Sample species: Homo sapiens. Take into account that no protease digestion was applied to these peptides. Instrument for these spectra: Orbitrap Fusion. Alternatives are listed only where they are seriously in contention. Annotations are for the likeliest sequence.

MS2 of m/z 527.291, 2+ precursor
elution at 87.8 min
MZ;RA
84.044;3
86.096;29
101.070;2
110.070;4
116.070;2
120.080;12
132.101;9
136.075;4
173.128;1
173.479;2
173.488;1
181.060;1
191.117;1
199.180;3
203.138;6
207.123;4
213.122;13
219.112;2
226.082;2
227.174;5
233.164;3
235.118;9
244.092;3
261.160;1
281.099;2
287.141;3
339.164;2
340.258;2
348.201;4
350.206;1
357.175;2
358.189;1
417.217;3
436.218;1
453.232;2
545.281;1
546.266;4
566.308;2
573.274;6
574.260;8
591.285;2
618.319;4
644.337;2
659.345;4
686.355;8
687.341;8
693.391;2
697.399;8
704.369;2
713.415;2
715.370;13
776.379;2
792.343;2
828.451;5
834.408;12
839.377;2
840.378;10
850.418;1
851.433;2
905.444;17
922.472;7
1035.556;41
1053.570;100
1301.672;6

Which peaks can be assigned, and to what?
132.101,y1 +L
203.138,y2 +A
350.206,y3 +F
697.399,y6 +PHI
244.092,b2 +QD
357.175,b3 +I
591.285,b5 +PH
704.369,b6 +I
851.433,b7 +F
922.472,b8 +A
226.082,b2-H2O
339.164,b3-H2O
436.218,b4-H2O
573.274,b5-H2O
574.260,b5-NH3
287.141,b5-H2O^2
686.355,b6-H2O
687.341,b6-NH3
834.408,b7-NH3
417.217,b7-H2O^2
905.444,b8-NH3
453.232,b8-NH3^2
101.070,a1
1053.570,precursor
348.201,IPH internal
566.308,PHIFA internal
84.044,Imm-Q-NH3
86.096,Imm-L/I
110.070,Imm-H
120.080,Imm-F

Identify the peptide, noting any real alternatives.
QDIPHIFAL
P(correct): 99%

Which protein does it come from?
Prolow-density lipoprotein receptor-related protein 1 (LRP1, Q07954), residues 3229 to 3237.

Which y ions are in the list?
y1, y2, y3 and y6.

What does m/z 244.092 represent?
The peak at m/z 244.092 is assigned to b2, which represents the first 2 residues (QD), charge 1+.